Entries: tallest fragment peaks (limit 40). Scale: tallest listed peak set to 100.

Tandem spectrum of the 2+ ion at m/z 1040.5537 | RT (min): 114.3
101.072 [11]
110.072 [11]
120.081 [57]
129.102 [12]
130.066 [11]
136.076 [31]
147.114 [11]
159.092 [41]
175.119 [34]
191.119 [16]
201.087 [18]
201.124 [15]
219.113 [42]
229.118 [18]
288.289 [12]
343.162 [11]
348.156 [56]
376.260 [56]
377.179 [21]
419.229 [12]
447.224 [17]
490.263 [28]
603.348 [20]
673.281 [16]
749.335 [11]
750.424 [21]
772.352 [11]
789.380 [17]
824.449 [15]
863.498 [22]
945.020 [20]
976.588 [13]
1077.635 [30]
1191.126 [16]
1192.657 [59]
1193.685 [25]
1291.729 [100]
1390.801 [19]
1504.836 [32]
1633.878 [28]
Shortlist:
- FAEVENVVDTILFLLSN(deam)R - 98%
Modifications: deamidation on N17
Chemical formula: C95H150N22O30
Calculated mass: 2079.0888 Da
Mass error: +1.9 ppm
Backbone bonds with an ion: 15 of 17
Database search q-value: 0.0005
Source protein: L-xylulose reductase (Dcxr, Q91X52)
Stretches of unproven order: F1-A2, S16-N17
Interpreted peaks: 175.119 is y1 | 377.179 is y3 | 490.263 is y4 | 603.348 is y5 | 750.424 is y6 | 863.498 is y7 | 976.588 is y8 | 1077.635 is y9 | 1192.657 is y10 | 1291.729 is y11 | 1390.801 is y12 | 1504.836 is y13 | 1633.878 is y14 | 219.113 is b2 | 348.156 is b3 | 447.224 is b4 | 789.380 is b7 | 673.281 is b6-NH3 | 772.352 is b7-NH3 | 191.119 is a2 | 419.229 is a4 | 201.087 is int. AE | 201.124 is int. LS | 229.118 is int. EV | 343.162 is int. VEN | 120.081 is Imm-F

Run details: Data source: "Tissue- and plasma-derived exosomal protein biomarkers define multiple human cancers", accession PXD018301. The study covers Homo sapiens and Mus musculus. Sample conditions: strain: AsPC-1 (pancreatic cancer cell line); material: exosomes from cell culture supernatant; extract: sequential ultracentrifugation, tryptic digest. Proteolysis was carried out with trypsin. How were the ions fragmented? By HCD.